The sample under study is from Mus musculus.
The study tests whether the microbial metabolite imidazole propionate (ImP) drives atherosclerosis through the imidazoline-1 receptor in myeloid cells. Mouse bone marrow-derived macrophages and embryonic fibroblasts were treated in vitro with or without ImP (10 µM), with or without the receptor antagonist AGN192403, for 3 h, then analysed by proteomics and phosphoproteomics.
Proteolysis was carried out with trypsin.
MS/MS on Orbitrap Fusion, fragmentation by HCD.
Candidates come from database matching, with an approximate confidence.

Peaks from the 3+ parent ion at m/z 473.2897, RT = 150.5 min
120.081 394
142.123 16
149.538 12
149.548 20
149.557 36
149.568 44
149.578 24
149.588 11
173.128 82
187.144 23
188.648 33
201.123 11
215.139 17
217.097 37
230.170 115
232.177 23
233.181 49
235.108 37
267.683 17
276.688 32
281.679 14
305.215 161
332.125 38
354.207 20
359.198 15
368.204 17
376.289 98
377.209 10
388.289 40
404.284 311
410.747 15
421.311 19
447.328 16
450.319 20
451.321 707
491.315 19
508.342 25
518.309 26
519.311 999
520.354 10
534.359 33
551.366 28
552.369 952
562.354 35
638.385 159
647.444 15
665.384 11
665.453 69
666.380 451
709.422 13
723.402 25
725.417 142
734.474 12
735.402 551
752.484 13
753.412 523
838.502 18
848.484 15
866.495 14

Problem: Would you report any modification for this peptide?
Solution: Yes. On the peptide: a TMTpro tag on the N-terminus and a TMTpro tag on K7.

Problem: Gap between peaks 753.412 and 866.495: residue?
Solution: Taking the difference yields 113.083, in agreement with leucine or isoleucine (L/I), residue mass 113.084.

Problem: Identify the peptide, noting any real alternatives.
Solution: (tmtpro)-VDFSITK(tmtpro)
How sure: high, 98%

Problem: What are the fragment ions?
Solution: 120.081: F immonium, 173.128: internal SI-CO, 187.144: internal IT-CO, 201.123: internal SI, 215.139: internal IT, 217.097: internal FS-H2O, 235.108: internal FS, 267.683: y2-H2O^2, 276.688: y2^2, 305.215: tag ion, 376.289: a1, 404.284: b1, 451.321: y1, 491.315: a2, 519.311: b2, 534.359: y2-H2O, 552.369: y2, 638.385: a3, 647.444: y3-H2O, 665.453: y3, 666.380: b3, 725.417: a4, 734.474: y4-H2O, 735.402: b4-H2O, 752.484: y4, 753.412: b4, 838.502: a5, 848.484: b5-H2O, 866.495: b5

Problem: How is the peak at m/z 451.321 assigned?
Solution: What appears at m/z 451.321 is y1, namely the last residue (K), charge 1+.

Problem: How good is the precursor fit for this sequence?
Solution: The expected m/z is 473.2897, making the error -0.1 ppm.

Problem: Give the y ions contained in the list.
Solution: y1, y2, y3 and y4.

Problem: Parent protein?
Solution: Transformer-2 protein homolog beta (Tra2b, P62996), residues 191 to 197.